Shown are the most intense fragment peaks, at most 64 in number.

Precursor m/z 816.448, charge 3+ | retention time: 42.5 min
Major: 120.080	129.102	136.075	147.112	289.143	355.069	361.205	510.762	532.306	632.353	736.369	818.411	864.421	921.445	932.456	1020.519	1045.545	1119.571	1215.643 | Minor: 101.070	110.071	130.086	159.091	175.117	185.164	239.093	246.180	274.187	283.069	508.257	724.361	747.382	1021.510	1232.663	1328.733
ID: TAHQANLQGVVLGLLNADGTIDVK
Certainty: 0.99
Next best: nothing close
PTMs: none
Calculated mass: 2446.3180 Da
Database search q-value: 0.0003
Residues the ladder does not order: T1-L7, G13-L14, G19-I21
Identified fragments: 101.07: Imm-Q, 110.07: Imm-H, 129.10: y1-H2O+, 130.09: y1-NH3+, 147.11: y1+, 246.18: y2+, 361.21: y3+, 510.76: b10++, 632.35: y6+, 736.37: b7+, 747.38: y7+, 818.41: y8+, 864.42: b8+, 921.45: b9+, 932.46: y9+, 1020.52: b10+, 1045.55: y10+, 1119.57: b11+, 1215.64: y12+, 1232.66: b12+, 1328.73: y13+

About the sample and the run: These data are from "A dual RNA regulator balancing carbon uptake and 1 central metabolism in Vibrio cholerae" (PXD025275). Sample species: Vibrio cholerae O1 biovar El Tor str. N16961. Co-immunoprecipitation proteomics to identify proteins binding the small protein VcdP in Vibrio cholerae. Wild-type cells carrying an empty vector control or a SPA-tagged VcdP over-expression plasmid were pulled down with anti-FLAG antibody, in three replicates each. Recorded for this sample: material: cell lysate immunoprecipitate; genotype: wild type with empty vector control; treatment: anti-FLAG pull-down; medium: LB; time: mid-log phase. The sample was digested using trypsin. The mass spectrometer used was Q Exactive Plus, with HCD as the fragmentation method.